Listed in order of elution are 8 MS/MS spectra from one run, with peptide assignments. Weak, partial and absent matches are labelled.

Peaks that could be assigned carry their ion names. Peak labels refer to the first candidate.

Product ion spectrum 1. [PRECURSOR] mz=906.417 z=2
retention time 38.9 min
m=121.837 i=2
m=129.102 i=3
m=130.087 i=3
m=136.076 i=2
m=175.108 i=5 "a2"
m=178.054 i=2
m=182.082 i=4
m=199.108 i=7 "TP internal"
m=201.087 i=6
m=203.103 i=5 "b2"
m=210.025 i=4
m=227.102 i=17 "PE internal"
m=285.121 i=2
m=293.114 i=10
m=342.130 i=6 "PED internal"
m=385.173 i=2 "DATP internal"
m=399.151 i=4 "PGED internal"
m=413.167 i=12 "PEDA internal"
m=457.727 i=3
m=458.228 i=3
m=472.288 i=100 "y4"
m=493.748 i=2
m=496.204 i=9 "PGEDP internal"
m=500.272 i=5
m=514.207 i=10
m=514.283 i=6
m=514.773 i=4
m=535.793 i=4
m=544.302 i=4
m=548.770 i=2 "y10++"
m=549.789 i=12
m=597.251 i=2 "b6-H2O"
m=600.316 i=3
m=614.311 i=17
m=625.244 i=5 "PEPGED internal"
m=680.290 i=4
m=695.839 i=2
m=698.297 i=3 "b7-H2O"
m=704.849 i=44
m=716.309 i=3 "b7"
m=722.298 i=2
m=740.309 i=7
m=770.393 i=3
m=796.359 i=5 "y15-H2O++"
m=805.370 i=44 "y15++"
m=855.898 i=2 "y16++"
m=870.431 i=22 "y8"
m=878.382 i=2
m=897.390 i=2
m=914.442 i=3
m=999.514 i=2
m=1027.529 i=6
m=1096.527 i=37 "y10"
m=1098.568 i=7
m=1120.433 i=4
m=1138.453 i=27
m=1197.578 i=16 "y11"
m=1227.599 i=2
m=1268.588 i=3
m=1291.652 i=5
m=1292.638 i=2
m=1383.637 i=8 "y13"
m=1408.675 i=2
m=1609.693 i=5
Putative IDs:
1) TTPEDATPEPGEDPRVT - 0.99
Explained intensity: 56%
Residues whose order the peaks leave open: P3-E4, D5-A6, P8-E9, P10-D13, P14-T17

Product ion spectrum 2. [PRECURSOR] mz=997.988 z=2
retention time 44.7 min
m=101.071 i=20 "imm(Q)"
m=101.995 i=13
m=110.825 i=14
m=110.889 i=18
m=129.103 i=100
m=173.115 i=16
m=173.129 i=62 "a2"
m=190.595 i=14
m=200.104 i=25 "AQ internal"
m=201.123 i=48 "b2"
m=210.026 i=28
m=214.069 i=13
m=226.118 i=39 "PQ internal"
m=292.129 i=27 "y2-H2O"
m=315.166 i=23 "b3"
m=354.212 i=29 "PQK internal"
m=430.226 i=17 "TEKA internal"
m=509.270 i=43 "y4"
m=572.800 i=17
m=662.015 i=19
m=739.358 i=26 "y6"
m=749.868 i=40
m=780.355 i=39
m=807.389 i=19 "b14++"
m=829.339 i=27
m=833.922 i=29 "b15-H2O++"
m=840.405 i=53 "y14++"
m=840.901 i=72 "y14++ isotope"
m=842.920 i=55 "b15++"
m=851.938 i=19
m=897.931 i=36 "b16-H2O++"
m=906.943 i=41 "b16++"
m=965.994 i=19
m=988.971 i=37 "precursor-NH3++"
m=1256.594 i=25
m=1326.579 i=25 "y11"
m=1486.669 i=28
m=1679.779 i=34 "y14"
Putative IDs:
1) SINPQKDETLETEKAQY selected as M+1 - 0.90
Explained intensity: 63%
Residues whose order the peaks leave open: S1-I2, P4-K6, D7-E11, T12-E13

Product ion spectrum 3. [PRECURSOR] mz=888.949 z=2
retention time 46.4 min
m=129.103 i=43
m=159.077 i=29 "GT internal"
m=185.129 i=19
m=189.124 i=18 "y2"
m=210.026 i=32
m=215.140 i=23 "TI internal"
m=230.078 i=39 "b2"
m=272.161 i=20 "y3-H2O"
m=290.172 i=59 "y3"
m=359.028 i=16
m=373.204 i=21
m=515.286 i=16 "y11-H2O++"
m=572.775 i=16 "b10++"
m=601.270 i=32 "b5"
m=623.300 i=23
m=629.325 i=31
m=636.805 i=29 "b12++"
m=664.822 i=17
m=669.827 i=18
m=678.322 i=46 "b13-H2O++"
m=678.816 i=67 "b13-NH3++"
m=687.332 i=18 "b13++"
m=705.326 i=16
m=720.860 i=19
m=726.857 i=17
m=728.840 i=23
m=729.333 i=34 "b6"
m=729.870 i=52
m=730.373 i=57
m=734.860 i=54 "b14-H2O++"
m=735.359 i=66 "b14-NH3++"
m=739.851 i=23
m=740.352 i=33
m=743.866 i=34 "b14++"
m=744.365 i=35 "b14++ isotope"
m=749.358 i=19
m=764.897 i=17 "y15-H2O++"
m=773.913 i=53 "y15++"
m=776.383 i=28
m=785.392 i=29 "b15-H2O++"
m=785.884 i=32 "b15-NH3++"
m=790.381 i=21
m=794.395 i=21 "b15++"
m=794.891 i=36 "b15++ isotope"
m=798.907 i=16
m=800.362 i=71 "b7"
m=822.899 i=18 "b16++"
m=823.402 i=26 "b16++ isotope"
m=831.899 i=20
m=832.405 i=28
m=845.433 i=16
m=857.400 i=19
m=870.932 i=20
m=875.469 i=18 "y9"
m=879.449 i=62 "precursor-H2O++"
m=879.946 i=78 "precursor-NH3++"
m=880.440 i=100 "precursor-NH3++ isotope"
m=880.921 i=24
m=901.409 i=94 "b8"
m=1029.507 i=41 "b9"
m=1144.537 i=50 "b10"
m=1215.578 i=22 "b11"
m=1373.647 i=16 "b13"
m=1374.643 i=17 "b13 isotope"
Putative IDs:
1) NDSQRQATKDAGTITGL selected as M+1 - 0.99
Explained intensity: 68%
Residues whose order the peaks leave open: N1-D2, S3-R5

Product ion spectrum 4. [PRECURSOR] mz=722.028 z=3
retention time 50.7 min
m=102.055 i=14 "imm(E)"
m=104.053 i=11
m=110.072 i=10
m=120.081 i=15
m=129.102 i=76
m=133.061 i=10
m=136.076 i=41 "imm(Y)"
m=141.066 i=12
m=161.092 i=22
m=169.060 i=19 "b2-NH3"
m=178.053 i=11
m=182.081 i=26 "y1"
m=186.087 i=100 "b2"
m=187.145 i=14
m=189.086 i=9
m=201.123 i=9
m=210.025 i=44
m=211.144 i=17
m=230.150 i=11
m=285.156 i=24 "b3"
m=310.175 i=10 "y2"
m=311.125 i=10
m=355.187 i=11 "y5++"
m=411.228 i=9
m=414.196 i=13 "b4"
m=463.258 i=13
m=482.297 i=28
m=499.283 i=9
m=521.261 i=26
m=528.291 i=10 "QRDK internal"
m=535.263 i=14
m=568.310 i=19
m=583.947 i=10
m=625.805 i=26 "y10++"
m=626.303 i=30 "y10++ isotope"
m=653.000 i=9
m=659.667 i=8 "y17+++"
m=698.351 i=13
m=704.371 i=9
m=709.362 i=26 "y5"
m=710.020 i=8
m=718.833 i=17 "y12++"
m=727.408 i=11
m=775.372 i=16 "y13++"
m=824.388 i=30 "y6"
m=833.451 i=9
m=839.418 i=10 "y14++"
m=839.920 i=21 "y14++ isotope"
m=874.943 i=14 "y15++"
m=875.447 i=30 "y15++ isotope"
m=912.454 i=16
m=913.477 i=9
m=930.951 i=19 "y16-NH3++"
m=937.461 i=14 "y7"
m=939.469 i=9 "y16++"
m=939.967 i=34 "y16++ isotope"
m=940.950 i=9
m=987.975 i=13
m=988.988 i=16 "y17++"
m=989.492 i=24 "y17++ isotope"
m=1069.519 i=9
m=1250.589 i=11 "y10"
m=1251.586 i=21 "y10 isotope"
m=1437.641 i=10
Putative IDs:
1) ANVEAKLGEPSEIDQRDKY selected as M+2 - 0.99
Explained intensity: 55%
Residues whose order the peaks leave open: A1-N2, G8-E9, P10-E12, Q15-D17

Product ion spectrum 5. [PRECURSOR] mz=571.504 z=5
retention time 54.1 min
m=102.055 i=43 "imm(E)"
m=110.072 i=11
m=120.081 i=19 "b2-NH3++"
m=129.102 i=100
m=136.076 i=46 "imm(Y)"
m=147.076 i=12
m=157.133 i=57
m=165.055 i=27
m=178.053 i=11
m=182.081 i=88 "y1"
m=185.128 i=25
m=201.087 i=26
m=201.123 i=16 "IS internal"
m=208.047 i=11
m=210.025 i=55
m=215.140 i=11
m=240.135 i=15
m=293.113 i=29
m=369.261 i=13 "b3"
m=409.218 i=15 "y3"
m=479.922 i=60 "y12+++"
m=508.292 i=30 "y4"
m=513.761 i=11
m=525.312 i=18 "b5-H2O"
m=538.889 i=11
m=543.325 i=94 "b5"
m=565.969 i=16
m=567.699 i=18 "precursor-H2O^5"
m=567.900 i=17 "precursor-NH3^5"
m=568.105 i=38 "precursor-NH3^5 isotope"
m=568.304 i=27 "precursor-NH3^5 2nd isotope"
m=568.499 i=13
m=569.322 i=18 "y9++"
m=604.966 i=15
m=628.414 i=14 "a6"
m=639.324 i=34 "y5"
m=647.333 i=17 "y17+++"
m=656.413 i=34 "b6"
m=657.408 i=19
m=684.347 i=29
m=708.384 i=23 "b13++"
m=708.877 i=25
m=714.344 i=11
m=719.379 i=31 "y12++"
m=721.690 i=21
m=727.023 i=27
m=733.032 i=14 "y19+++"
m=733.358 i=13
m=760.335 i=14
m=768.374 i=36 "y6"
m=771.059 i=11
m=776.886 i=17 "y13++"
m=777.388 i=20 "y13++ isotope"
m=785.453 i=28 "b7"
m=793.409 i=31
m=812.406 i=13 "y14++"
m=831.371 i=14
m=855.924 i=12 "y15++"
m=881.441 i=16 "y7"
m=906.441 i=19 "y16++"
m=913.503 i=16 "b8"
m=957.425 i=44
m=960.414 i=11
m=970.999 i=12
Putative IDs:
1) RVISSIEQKTSADGNEKKIEMVRAY selected as M+1 - 0.99
Explained intensity: 55%
Residues whose order the peaks leave open: R1-I3, G14-E16, R23-A24

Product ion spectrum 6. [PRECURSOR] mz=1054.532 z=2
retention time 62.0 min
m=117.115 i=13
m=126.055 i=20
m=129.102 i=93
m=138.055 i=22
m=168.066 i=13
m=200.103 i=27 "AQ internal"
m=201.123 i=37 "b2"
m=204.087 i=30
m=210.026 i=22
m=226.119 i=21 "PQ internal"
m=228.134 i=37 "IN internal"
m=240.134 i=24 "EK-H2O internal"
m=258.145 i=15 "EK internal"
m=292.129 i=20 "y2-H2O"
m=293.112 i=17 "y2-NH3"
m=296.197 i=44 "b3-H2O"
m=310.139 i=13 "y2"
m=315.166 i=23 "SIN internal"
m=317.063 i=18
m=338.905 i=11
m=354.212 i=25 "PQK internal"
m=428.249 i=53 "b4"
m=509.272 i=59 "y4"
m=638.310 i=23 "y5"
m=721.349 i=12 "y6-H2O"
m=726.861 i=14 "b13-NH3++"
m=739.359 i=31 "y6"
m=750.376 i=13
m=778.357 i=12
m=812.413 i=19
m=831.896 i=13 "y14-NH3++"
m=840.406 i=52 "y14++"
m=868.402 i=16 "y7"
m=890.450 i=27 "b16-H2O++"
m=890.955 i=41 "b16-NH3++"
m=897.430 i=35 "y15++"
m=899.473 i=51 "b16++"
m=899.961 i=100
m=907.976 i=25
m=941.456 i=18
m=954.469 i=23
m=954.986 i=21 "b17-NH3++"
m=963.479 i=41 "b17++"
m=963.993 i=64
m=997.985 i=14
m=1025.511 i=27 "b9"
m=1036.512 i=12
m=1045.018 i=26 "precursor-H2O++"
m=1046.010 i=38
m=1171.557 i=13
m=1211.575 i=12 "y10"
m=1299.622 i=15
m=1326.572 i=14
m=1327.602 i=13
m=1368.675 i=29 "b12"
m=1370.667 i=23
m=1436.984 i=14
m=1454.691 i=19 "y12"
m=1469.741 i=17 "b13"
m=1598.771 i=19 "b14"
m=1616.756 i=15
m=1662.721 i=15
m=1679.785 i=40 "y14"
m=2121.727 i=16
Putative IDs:
1) LSINPQKDETLETEKAQY selected as M+1 - 0.99
Explained intensity: 58%
Residues whose order the peaks leave open: L1-S2, P5-Q6, K7-D8, T10-L11, K15-A16

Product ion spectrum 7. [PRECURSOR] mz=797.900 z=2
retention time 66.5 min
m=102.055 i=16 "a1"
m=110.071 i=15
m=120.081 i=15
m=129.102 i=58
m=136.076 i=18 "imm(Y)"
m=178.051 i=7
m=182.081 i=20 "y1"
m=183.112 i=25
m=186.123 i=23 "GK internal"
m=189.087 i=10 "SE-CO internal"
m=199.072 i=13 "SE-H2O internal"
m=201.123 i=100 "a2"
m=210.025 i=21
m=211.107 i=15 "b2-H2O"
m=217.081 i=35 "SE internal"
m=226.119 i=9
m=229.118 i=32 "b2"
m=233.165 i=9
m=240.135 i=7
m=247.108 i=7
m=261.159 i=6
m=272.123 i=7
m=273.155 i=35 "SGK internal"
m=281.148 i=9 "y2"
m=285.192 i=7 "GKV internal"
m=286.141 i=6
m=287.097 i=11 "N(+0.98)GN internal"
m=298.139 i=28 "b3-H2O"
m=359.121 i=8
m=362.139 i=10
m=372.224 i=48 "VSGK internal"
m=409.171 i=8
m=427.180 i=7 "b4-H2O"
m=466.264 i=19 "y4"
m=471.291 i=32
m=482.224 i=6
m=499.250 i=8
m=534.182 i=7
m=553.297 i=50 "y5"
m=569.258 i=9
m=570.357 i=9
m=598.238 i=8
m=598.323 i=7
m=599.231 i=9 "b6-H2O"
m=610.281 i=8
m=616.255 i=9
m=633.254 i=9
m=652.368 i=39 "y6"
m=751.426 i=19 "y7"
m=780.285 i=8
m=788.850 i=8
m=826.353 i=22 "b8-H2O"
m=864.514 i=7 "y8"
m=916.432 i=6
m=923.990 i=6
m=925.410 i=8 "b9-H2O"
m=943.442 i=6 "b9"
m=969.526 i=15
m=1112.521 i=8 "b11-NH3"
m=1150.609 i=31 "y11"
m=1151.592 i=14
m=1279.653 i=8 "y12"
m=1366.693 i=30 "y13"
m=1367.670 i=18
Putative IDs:
1) EVSEN(+0.98)GNLVVSGKVY - 0.50
2) EVSENGN(+0.98)LVVSGKVY - 0.45

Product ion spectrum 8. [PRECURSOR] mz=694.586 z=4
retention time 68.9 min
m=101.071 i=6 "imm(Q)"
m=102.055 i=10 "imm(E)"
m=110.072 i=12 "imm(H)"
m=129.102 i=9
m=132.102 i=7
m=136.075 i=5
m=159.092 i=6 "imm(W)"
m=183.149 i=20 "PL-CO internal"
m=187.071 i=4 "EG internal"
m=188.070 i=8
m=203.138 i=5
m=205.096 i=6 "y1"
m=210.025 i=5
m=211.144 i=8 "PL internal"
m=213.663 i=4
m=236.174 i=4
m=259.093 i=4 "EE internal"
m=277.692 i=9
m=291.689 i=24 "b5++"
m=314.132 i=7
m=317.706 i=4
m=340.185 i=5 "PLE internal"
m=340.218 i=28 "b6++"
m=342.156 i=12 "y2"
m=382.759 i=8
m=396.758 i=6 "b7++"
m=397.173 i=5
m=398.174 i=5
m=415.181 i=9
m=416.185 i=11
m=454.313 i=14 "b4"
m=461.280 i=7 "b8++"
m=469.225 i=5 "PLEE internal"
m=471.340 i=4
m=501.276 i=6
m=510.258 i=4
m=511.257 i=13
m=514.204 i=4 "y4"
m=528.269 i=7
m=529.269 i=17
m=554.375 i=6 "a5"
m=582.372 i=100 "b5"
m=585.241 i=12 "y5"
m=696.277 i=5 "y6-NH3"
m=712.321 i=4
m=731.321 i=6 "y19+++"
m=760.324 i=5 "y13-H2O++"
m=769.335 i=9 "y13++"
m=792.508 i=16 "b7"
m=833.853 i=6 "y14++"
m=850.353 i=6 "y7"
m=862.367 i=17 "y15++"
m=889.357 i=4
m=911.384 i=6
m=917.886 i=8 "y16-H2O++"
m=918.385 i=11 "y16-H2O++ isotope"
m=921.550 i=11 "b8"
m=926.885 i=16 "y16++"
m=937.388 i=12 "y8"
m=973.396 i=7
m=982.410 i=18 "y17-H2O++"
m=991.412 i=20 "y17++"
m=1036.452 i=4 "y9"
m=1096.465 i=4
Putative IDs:
1) LRALQPLEEGEDEEKVSHQAGDHW selected as M+2 - 0.99
Explained intensity: 72%
Residues whose order the peaks leave open: L1-L4, D12-K15, H18-Q19, G21-D22

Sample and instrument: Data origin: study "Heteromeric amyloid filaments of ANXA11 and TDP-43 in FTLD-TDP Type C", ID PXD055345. Organism of origin: Homo sapiens. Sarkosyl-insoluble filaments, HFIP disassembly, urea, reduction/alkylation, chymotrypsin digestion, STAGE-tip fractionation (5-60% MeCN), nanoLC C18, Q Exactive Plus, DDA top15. Recorded for this sample: material: prefrontal cortex, sarkosyl-insoluble filament extract; clinical group: FTLD-TDP type C; extract: sarkosyl-insoluble, chymotrypsin digest; fraction: 1. Peptides were generated by digestion with chymotrypsin. Mass spectrometer: Q Exactive Plus. Fragmentation method: HCD.